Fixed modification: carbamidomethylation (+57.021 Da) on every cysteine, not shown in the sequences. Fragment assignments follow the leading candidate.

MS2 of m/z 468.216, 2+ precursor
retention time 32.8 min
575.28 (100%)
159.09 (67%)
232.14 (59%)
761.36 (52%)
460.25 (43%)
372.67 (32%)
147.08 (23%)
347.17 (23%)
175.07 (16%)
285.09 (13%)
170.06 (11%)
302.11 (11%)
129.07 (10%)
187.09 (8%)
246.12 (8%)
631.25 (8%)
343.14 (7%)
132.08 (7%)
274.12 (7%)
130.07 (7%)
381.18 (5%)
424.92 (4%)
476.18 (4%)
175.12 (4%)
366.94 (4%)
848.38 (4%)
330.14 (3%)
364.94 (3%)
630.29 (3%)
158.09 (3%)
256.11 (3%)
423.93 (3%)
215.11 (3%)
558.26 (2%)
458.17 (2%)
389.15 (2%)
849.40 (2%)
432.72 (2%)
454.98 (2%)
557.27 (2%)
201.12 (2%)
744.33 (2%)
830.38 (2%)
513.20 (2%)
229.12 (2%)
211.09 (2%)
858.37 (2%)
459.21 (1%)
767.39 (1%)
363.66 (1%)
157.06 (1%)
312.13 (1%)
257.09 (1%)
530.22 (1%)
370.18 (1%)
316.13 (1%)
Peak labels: a2 at 147.08, b2-H2O at 157.06, y1-NH3 at 158.09, imm(W) at 159.09, b2 at 175.07, y1 at 175.12, DI-CO internal at 201.12, y2-NH3 at 215.11, DI internal at 229.12, y2 at 232.14, SW-CO internal at 246.12, SW-H2O internal at 256.11, SW internal at 274.12, WD internal at 302.11, y3-NH3 at 330.14, b3-H2O at 343.14, y3 at 347.17, y6-NH3^2+ at 372.67, y6^2+ at 381.18, SWD internal at 389.15, b4-H2O at 458.17, prec-H2O^2+ at 459.21, y4 at 460.25, b4 at 476.18, WDID internal at 530.22, y5-H2O at 557.27, y5-NH3 at 558.26, y5 at 575.28, y6-NH3 at 744.33, y6 at 761.36, y7-H2O at 830.38, y7 at 848.38
Peptide candidates: {"SSWDIDGR": "99%"}
Formula: C39H58N12O15; Calculated mass: 934.4145 Da; Cleavages seen: 7 of 7; Neutral mass: 934.417 Da

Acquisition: This one is from Homo sapiens. For digestion, trypsin was used. Tandem mass spectra were obtained by HCD.